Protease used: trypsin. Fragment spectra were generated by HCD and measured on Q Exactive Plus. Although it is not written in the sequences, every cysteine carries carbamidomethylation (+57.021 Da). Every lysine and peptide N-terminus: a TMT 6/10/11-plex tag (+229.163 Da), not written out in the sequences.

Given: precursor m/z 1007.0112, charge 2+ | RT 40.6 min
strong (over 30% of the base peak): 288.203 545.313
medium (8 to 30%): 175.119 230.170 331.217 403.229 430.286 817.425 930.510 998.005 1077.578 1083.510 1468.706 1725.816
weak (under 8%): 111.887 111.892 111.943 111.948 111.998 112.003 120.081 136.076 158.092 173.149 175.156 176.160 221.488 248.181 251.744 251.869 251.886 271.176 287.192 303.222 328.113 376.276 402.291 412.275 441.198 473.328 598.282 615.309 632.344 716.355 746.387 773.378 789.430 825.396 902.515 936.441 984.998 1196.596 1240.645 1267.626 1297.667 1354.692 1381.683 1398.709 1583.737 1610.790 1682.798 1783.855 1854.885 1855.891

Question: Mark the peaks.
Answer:
| m/z | ion |
|---|---|
| 175.119 | y1 +R |
| 288.203 | y2 +L |
| 403.229 | y3 +D |
| 615.309 | y5 +PD |
| 716.355 | y6 +T |
| 773.378 | y7 +G |
| 936.441 | y8 +Y |
| 1083.510 | y9 +F |
| 1196.596 | y10 +I |
| 1267.626 | y11 +A |
| 1381.683 | y12 +N |
| 1468.706 | y13 +S |
| 1583.737 | y14 +D |
| 1682.798 | y15 +V |
| 331.217 | b1 +T |
| 430.286 | b2 +V |
| 545.313 | b3 +D |
| 632.344 | b4 +S |
| 746.387 | b5 +N |
| 817.425 | b6 +A |
| 930.510 | b7 +I |
| 1077.578 | b8 +F |
| 1240.645 | b9 +Y |
| 1297.667 | b10 +G |
| 1398.709 | b11 +T |
| 1610.790 | b13 +PD |
| 1725.816 | b14 +D |
| 158.092 | y1-NH3 |
| 271.176 | y2-NH3 |
| 598.282 | y5-NH3 |
| 412.275 | b2-H2O |
| 303.222 | a1 |
| 402.291 | a2 |
| 789.430 | a6 |
| 902.515 | a7 |
| 998.005 | precursor-H2O(2+) |
| 328.113 | int PDD |
| 441.198 | int PDDL |
| 120.081 | imm(F) |
| 136.076 | imm(Y) |
| 230.170 | tag ion |

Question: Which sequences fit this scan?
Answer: TVDSNAIFYGTPDDLR [high, 99%]